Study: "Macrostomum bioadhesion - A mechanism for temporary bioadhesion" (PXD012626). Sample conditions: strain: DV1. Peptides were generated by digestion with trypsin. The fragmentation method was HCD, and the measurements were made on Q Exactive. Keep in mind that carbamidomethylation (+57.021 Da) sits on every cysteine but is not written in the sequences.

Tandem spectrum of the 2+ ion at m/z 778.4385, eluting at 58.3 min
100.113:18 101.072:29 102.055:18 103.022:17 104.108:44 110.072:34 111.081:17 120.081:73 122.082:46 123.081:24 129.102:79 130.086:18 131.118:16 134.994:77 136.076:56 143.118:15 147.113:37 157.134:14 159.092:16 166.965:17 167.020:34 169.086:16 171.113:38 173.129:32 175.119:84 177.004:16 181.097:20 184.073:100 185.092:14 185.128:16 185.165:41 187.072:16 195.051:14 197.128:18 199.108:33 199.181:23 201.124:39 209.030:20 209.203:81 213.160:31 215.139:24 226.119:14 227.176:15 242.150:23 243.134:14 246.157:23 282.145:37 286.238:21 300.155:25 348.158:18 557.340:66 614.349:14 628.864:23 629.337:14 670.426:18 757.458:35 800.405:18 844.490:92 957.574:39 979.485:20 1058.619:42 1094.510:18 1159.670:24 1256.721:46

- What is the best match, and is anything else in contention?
  ADIPTTLSSLPTIAR [secure, 99%]

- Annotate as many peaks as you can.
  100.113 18 none
101.072 29 none
102.055 18 none
103.022 17 none
104.108 44 none
110.072 34 none
111.081 17 none
120.081 73 none
122.082 46 none
123.081 24 none
129.102 79 none
130.086 18 none
131.118 16 none
134.994 77 none
136.076 56 none
143.118 15 none
147.113 37 none
157.134 14 none
159.092 16 none
166.965 17 none
167.020 34 none
169.086 16 none
171.113 38 none
173.129 32 none
175.119 84 y1
177.004 16 none
181.097 20 none
184.073 100 none
185.092 14 none
185.128 16 none
185.165 41 none
187.072 16 b2
195.051 14 none
197.128 18 none
199.108 33 none
199.181 23 none
201.124 39 none
209.030 20 none
209.203 81 none
213.160 31 none
215.139 24 none
226.119 14 none
227.176 15 none
242.150 23 none
243.134 14 none
246.157 23 y2
282.145 37 b3-H2O
286.238 21 none
300.155 25 b3
348.158 18 none
557.340 66 y5
614.349 14 none
628.864 23 y12²⁺
629.337 14 none
670.426 18 y6
757.458 35 y7
800.405 18 none
844.490 92 y8
957.574 39 y9
979.485 20 none
1058.619 42 y10
1094.510 18 none
1159.670 24 y11
1256.721 46 y12

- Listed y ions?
  y1, y2, y5, y6, y7, y8, y9, y10, y11 and y12.

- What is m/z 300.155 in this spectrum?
  mz=300.155; ion=b3; description=the first 3 residues (ADI), charge 1+

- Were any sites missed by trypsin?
  Missed cleavages: none.

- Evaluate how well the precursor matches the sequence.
  Since the calculated m/z is 778.4381, the error works out to +0.5 ppm.